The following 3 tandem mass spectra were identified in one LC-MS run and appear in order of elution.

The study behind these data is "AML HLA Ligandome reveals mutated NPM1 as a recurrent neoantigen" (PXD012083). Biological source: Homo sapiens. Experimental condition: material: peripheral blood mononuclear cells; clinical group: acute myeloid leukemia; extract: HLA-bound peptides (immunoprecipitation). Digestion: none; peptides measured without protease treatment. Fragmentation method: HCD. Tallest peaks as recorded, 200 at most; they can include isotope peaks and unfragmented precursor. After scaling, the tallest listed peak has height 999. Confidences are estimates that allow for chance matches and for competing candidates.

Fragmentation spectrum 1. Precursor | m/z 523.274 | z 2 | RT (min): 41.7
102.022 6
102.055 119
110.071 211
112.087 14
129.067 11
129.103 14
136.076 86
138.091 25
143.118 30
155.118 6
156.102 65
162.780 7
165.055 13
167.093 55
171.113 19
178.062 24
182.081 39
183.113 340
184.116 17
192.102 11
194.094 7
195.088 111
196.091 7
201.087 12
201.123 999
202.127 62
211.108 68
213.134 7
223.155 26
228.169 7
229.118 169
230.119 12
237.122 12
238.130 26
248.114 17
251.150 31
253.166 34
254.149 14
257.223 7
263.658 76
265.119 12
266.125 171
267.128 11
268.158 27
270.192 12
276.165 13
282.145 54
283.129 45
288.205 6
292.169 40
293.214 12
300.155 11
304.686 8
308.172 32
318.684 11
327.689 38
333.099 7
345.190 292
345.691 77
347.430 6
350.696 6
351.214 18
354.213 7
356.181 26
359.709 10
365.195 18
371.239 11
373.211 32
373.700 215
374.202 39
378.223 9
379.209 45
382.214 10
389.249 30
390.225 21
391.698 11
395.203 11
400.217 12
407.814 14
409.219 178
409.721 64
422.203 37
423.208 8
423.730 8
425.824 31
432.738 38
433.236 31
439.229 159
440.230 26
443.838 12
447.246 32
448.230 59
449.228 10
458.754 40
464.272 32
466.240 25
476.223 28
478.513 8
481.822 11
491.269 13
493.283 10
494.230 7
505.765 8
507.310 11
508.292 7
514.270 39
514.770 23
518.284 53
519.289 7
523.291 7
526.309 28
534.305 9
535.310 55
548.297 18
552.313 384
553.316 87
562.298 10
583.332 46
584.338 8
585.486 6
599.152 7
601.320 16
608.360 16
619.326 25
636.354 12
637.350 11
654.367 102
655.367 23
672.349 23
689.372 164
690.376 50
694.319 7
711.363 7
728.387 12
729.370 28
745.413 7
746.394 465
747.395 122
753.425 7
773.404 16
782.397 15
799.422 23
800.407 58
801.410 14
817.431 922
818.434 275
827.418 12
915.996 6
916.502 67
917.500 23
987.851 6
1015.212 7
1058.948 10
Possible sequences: {"EVAGHLRTY": "secure"}
Mods: none
Formula: C46H72N14O14
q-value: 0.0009
Protein: Nuclear pore membrane glycoprotein 210 (NUP210, Q8TEM1)
Fragment ions: 102.055 [a1] | 110.071 [immonium H] | 112.087 [immonium R-NH3] | 129.067 [int AG] | 136.076 [immonium Y] | 143.118 [int VA-CO] | 167.093 [int GH-CO] | 171.113 [int VA] | 182.081 [y1] | 195.088 [int GH] | 196.091 [int GH M+1] | 201.123 [a2] | 202.127 [a2 M+1] | 211.108 [b2-H2O] | 223.155 [int HL-CO] | 229.118 [b2] | 230.119 [b2 M+1] | 251.150 [int HL] | 265.119 [y2-H2O] | 266.125 [int AGH] | 267.128 [int AGH M+1] | 270.192 [int LR] | 282.145 [b3-H2O] | 283.129 [y2] | 300.155 [b3] | 308.172 [int GHL] | 345.190 [y5^2+] | 345.691 [y5^2+ M+1] | 365.195 [int VAGH] | 371.239 [int LRT] | 373.211 [b7-H2O^2+] | 373.700 [y6^2+] | 374.202 [y6^2+ M+1] | 379.209 [int AGHL] | 382.214 [b7^2+] | 400.217 [y7-H2O^2+] | 409.219 [y7^2+] | 409.721 [y7^2+ M+1] | 422.203 [y3-NH3] | 423.208 [y3-NH3 M+1] | 423.730 [b8-H2O^2+] | 432.738 [b8^2+] | 433.236 [b8^2+ M+1] | 439.229 [y3] | 440.230 [y3 M+1] | 458.754 [y8^2+] | 464.272 [int GHLR] | 466.240 [a5] | 476.223 [b5-H2O] | 494.230 [b5] | 514.270 [precursor-H2O^2+] | 514.770 [precursor-H2O^2+ M+1] | 534.305 [y4-H2O] | 552.313 [y4] | 553.316 [y4 M+1] | 672.349 [y5-NH3] | 689.372 [y5] | 690.376 [y5 M+1] | 728.387 [y6-H2O] | 729.370 [y6-NH3] | 745.413 [b7-H2O] | 746.394 [y6] | 747.395 [y6 M+1] | 799.422 [y7-H2O] | 800.407 [y7-NH3] | 801.410 [y7-NH3 M+1] | 817.431 [y7] | 818.434 [y7 M+1] | 916.502 [y8] | 917.500 [y8 M+1]

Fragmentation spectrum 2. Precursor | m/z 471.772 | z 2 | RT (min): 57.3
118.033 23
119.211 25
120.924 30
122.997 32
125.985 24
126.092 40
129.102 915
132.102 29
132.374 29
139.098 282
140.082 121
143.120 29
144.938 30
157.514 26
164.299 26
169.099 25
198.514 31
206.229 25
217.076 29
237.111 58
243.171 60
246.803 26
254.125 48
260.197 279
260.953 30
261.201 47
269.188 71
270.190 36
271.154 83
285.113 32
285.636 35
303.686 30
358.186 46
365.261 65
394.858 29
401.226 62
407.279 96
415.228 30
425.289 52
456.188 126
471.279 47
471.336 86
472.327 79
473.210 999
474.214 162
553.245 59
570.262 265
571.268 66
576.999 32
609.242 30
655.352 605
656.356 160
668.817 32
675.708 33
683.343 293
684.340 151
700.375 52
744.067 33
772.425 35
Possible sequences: {"NRSDPLKL": "probable"}
Mods: none
Formula: C40H71N13O13
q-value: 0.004
Protein: Cell adhesion molecule CEACAM21 (CEACAM21, Q3KPI0)
Fragment ions: 132.102 [y1] | 237.111 [b4^2+] | 243.171 [y2-NH3] | 254.125 [b2-NH3] | 260.197 [y2] | 261.201 [y2 M+1] | 271.154 [b2] | 285.636 [b5^2+] | 358.186 [b3] | 456.188 [b4-NH3] | 553.245 [b5-NH3] | 570.262 [b5] | 571.268 [b5 M+1] | 655.352 [a6] | 656.356 [a6 M+1] | 683.343 [b6]

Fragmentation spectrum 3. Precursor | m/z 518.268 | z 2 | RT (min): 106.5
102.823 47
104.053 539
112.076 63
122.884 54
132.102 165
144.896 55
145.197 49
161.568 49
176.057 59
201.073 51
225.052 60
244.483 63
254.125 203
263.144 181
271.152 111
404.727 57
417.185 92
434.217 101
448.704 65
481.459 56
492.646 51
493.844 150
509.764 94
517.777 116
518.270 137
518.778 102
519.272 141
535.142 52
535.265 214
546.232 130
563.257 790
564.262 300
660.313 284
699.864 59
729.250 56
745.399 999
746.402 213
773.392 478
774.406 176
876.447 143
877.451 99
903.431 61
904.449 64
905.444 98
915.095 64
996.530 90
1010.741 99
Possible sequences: {"NRYEPLML": "secure"}
Mods: none
Formula: C46H74N12O13S
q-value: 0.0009
Protein: Intermembrane lipid transfer protein VPS13D (VPS13D, Q5THJ4)
Fragment ions: 104.053 [immonium M] | 132.102 [y1] | 254.125 [b2-NH3] | 263.144 [y2] | 271.152 [b2] | 417.185 [b3-NH3] | 434.217 [b3] | 509.764 [precursor-NH3^2+] | 518.270 [precursor^2+] | 535.265 [a4] | 546.232 [b4-NH3] | 563.257 [b4] | 564.262 [b4 M+1] | 660.313 [b5] | 745.399 [a6] | 746.402 [a6 M+1] | 773.392 [b6] | 876.447 [a7] | 877.451 [a7 M+1] | 904.449 [b7]